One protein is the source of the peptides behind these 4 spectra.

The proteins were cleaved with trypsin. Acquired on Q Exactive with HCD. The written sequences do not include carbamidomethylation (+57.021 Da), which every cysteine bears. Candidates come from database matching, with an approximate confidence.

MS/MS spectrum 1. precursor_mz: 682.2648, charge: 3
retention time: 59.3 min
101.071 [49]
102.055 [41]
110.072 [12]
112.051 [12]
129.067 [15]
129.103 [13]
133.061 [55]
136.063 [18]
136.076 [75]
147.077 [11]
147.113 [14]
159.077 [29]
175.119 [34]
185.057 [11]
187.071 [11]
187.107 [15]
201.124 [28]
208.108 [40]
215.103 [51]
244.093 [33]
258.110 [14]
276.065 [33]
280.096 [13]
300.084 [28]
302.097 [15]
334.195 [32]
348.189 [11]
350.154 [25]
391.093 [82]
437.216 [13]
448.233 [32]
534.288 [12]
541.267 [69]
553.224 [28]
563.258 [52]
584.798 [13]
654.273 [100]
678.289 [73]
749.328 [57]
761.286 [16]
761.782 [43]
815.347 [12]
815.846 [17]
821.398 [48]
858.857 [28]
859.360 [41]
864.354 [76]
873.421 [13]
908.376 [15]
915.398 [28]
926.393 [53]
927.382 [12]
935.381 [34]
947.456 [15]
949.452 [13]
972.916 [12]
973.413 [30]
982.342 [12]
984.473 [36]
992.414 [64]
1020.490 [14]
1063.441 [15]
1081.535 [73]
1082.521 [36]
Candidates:
1. DGYSNSGGDEAGADADDICR	near certain, 99%
Matched peaks:
102.055: immonium E
136.076: immonium Y
175.119: y1
244.093: internal-GAD
258.110: internal-EAG
302.097: internal-GDE
448.233: y3
563.258: y4
654.273: y12 2+
678.289: y5
749.328: y6
864.354: y7
935.381: y8
982.342: b10
992.414: y9
1063.441: y10

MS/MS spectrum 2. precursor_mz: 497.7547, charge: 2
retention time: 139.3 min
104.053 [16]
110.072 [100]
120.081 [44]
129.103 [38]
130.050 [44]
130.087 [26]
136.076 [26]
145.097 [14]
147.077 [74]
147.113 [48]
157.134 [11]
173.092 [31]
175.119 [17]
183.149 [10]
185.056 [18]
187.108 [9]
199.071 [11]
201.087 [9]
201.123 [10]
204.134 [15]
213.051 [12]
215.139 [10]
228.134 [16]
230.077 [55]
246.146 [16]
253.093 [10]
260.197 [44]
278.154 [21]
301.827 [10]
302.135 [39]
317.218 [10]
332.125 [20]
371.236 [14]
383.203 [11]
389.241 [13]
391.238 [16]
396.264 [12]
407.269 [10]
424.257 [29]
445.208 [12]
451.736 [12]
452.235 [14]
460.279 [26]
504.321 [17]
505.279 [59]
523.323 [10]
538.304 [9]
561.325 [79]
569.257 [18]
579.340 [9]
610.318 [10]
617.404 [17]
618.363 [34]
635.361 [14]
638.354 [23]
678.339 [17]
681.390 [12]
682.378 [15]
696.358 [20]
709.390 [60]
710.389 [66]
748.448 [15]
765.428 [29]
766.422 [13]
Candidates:
1. DNFLGGLMK	near certain, 99%
Matched peaks:
104.053: immonium M
120.081: immonium F
129.103: y1-H2O
130.087: y1-NH3
147.113: y1
213.051: b2-NH3
228.134: internal-LGG
230.077: b2
278.154: y2
391.238: y3
505.279: y5
618.363: y6
765.428: y7

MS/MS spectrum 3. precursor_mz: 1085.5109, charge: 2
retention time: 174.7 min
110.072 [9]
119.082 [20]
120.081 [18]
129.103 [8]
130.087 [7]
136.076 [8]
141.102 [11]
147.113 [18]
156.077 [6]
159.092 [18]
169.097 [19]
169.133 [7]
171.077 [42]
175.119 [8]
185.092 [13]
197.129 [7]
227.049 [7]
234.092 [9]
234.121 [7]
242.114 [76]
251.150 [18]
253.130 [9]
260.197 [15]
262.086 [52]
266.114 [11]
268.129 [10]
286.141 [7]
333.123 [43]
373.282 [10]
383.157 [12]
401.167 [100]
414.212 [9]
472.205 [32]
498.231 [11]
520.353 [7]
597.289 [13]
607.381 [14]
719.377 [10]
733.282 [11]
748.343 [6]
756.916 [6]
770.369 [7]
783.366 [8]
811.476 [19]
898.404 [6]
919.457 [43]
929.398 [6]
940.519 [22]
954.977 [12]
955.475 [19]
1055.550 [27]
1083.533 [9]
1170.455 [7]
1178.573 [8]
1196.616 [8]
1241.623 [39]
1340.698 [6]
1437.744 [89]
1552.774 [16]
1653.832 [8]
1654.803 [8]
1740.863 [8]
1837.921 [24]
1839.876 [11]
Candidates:
1. TCAPSTDPVWDEGFSFLIK	near certain, 99%
Matched peaks:
120.081: immonium F
129.103: y1-H2O
130.087: y1-NH3
141.102: internal-AP-CO
147.113: y1
159.092: immonium W
169.097: internal-AP
169.133: internal-PV-CO
185.092: internal-PS
197.129: internal-PV
234.092: a2
260.197: y2
262.086: b2
268.129: internal-PST-H2O
286.141: internal-PST
333.123: b3
373.282: y3
401.167: internal-PSTD
520.353: y4
597.289: internal-PSTDPV
607.381: y5
719.377: y12 2+
733.282: b7
811.476: y7
919.457: y16 2+
929.398: b9
940.519: y8
954.977: y17 2+
955.475: y17 2+ iso1
1055.550: y9
1241.623: y10
1340.698: y11
1437.744: y12
1552.774: y13
1653.832: y14
1740.863: y15
1837.921: y16

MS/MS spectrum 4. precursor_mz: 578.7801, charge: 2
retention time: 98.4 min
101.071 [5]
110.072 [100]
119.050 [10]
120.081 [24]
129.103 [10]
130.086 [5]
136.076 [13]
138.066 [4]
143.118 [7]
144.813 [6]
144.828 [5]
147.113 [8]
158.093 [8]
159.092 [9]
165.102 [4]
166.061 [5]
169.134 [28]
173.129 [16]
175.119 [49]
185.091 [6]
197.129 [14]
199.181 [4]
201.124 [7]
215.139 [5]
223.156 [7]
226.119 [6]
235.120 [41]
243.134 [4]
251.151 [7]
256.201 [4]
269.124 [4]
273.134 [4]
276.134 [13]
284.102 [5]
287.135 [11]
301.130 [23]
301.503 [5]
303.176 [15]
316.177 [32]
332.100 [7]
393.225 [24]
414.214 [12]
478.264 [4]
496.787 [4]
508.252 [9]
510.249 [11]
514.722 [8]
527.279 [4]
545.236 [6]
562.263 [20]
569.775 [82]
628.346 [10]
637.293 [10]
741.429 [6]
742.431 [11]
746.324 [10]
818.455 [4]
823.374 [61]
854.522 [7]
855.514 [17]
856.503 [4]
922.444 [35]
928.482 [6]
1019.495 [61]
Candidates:
1. HPVWEDAFR	near certain, 99%
Matched peaks:
110.072: immonium H
120.081: immonium F
158.093: y1-NH3
159.092: immonium W
169.134: internal-PV-CO
175.119: y1
197.129: internal-PV
235.120: b2
316.177: b3-H2O
393.225: y3
508.252: y4
510.249: y8 2+
569.775: precursor-H2O 2+
637.293: y5
746.324: b6-H2O
823.374: y6
922.444: y7
1019.495: y8

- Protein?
  Extended synaptotagmin-1 (ESYT1, A0A8V1A0A0, Gallus gallus).

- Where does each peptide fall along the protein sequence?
  DGYSNSGGDEAGADADDICR (116-135), HPVWEDAFR (756-764), DNFLGGLMK (889-897), TCAPSTDPVWDEGFSFLIK (1062-1080).

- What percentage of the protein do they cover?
  They account for 57 of the protein's 1327 residues (4%).